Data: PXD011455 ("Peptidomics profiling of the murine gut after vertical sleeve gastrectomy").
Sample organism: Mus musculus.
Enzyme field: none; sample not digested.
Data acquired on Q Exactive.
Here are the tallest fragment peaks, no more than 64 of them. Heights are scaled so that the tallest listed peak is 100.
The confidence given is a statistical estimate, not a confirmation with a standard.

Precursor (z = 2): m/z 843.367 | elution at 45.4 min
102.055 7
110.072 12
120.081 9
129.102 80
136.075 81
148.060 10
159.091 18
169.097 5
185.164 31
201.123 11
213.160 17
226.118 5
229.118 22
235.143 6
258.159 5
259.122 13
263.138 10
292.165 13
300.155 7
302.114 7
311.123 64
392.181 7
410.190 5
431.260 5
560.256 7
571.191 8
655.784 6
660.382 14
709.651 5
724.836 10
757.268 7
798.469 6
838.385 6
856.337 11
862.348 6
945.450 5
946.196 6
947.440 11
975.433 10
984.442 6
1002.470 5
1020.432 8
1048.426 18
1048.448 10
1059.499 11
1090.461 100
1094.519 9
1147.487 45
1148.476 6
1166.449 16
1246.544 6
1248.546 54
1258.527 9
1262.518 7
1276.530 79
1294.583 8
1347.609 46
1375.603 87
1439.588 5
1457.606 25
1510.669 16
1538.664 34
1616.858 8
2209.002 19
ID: IDYKSC(cam)AHDWVYE - 0.99
Formula: C76H104N18O24S
Calculated mass: 1684.7192 Da
Backbone bonds with an ion: 9 of 12
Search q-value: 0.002
Neutral mass: 1684.719 Da
Fragment matches:
102.055 7 imm. E
110.072 12 imm. H
120.081 9 unknown
129.102 80 unknown
136.075 81 imm. Y
148.060 10 y1
159.091 18 imm. W
169.097 5 unknown
185.164 31 unknown
201.123 11 a2
213.160 17 unknown
226.118 5 unknown
229.118 22 b2
235.143 6 VY-CO internal
258.159 5 unknown
259.122 13 unknown
263.138 10 VY internal
292.165 13 YK internal
300.155 7 unknown
302.114 7 DW internal
311.123 64 y2
392.181 7 b3
410.190 5 y3
431.260 5 unknown
560.256 7 unknown
571.191 8 unknown
655.784 6 unknown
660.382 14 unknown
709.651 5 unknown
724.836 10 unknown
757.268 7 unknown
798.469 6 unknown
838.385 6 b7
856.337 11 unknown
862.348 6 unknown
945.450 5 unknown
946.196 6 unknown
947.440 11 a8
975.433 10 b8
984.442 6 unknown
1002.470 5 unknown
1020.432 8 unknown
1048.426 18 unknown
1048.448 10 unknown
1059.499 11 unknown
1090.461 100 b9
1094.519 9 unknown
1147.487 45 unknown
1148.476 6 unknown
1166.449 16 y9
1246.544 6 unknown
1248.546 54 a10
1258.527 9 b10-H2O
1262.518 7 unknown
1276.530 79 b10
1294.583 8 unknown
1347.609 46 a11
1375.603 87 b11
1439.588 5 y11-H2O
1457.606 25 y11
1510.669 16 a12
1538.664 34 b12
1616.858 8 unknown
2209.002 19 unknown